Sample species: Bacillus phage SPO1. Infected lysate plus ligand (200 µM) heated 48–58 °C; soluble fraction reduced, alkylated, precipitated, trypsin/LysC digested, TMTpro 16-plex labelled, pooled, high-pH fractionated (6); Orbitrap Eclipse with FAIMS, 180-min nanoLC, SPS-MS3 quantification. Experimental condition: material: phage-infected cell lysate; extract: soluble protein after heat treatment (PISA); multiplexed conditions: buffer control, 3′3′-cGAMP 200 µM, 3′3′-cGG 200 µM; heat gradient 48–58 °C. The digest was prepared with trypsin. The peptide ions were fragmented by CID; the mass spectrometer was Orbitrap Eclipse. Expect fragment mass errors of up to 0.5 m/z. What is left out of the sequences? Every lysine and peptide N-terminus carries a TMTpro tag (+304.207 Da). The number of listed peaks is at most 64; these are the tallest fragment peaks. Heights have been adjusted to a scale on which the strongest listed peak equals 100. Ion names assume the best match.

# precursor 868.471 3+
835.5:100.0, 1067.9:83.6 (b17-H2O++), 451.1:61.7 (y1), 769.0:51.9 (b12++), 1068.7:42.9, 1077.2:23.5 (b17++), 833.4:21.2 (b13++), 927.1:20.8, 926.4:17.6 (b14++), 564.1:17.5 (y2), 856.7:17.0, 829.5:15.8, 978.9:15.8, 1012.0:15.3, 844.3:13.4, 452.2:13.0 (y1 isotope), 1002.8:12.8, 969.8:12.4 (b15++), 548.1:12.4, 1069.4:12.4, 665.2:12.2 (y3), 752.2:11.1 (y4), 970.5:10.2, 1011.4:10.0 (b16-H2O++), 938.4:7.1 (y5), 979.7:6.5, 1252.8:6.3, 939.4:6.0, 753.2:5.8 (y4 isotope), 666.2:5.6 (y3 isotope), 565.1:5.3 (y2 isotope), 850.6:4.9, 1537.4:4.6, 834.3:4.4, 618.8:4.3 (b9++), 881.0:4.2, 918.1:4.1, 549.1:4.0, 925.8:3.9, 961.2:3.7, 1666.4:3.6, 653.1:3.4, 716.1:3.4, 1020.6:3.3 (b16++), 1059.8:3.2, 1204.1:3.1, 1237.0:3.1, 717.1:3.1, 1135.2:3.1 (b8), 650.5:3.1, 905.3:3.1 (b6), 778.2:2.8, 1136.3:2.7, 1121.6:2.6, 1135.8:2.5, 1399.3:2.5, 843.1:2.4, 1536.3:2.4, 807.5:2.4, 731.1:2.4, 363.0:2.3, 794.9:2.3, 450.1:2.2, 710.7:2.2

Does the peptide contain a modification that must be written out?
No modifications to list.

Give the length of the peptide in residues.
Residue count: 18.

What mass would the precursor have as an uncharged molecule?
2602.391 Da. Working: subtract the proton mass 1.00728 from the m/z, then multiply by 3.

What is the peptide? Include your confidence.
SIVTEATETSNVEWSTLK
Chance of being right: 99%

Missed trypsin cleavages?
Zero missed sites.

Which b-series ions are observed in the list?
b6, b8, b9, b12, b13, b14, b15, b16 and b17.

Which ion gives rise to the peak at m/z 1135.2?
Peak at m/z 1135.2, assigned b8: the first 8 residues (SIVTEATE), charge 1+.

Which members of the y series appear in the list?
y1, y2, y3, y4 and y5.